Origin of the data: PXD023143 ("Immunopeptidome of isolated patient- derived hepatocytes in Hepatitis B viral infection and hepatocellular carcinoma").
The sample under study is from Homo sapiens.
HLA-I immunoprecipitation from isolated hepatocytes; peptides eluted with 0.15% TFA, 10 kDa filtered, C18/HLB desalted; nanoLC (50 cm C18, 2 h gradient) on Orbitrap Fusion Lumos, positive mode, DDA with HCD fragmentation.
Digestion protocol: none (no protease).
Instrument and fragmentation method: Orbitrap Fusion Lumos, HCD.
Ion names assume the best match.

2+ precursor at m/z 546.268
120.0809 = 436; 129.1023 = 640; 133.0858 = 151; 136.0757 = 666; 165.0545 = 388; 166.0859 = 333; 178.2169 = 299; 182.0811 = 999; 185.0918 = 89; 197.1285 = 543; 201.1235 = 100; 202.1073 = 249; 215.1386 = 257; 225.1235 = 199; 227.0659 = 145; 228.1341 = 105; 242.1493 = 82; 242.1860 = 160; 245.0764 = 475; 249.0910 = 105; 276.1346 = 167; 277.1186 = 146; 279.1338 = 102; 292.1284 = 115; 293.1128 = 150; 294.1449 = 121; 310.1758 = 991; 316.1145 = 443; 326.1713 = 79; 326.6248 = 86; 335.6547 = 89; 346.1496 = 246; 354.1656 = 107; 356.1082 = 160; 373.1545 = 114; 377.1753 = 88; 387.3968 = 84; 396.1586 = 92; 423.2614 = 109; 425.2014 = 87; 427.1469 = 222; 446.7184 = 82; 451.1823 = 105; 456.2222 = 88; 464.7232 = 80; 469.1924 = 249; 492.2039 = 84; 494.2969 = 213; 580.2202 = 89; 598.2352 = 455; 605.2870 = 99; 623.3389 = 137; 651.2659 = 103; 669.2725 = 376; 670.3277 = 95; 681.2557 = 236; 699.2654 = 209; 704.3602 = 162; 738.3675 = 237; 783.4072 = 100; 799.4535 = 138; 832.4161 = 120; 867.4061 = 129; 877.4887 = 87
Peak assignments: y1+ = 182.0811 | y2+ = 310.1758 | y3+ = 423.2614 | y4+ = 494.2969 | y5+ = 623.3389 | y6+ = 738.3675 | y7+ = 867.4061 | b2+ = 225.1235 | b3+ = 354.1656 | b4+ = 469.1924 | b5+ = 598.2352 | b6+ = 669.2725 | y7-H2O++ = 425.2014 | b4-H2O+ = 451.1823 | b5-H2O+ = 580.2202 | b6-H2O+ = 651.2659 | a2+ = 197.1285 | a3+ = 326.1713 | int. ED-H2O = 227.0659 | int. LK = 242.1860 | int. ED = 245.0764 | int. DEA = 316.1145 | imm(Y) = 136.0757
Assignment: (pyro)-QLEDEALKY 0.99
Matched intensity: 51%
Cleavages seen: 7 of 8
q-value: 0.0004
Species: Homo sapiens
Measured neutral mass: 1090.521 Da